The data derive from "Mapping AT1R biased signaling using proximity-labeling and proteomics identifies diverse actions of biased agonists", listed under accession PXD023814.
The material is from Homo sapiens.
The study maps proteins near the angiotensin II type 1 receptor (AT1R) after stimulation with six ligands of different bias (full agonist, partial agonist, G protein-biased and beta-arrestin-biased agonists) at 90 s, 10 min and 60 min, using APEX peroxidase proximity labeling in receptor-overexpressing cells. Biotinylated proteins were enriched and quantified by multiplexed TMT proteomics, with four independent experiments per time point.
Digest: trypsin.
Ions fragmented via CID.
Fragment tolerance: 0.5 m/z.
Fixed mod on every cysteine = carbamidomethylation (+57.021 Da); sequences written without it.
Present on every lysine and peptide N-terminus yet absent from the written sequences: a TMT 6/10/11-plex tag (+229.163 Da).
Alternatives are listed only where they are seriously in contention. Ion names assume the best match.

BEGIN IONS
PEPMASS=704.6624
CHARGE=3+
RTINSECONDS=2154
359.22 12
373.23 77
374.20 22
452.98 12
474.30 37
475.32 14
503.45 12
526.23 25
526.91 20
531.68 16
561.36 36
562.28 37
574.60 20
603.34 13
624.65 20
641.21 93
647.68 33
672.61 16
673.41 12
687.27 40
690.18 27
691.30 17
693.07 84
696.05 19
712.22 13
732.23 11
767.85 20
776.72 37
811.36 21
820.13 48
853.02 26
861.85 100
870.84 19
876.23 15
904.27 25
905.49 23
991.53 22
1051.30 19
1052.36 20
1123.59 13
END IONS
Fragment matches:
* 373.23 = y3 +PTR
* 474.30 = y4 +T
* 561.36 = y5 +S
* 531.68 = y10++
* 359.22 = b1 +E
* 603.34 = b3 +PF
* 647.68 = b10++
* 776.72 = b12++ +EE
* 820.13 = b13++ +S
* 374.20 = y3 iso1
* 475.32 = y4 iso1
Proposed peptide: EPFEDGFANGEESTPTR
Posterior probability: 99%
Next best: n/a
Calculated mass: 2110.9646 Da
Error: +0.3 ppm
Intensity explained: 30%
Backbone bonds with an ion: 7 of 16
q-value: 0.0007
From protein: Solute carrier family 12 member 2 (SLC12A2, P55011)
Organism: Homo sapiens
Measured neutral mass: 2110.965 Da
Order not shown by the fragments: P2-F3, E4-F7, A8-G10, P15-R17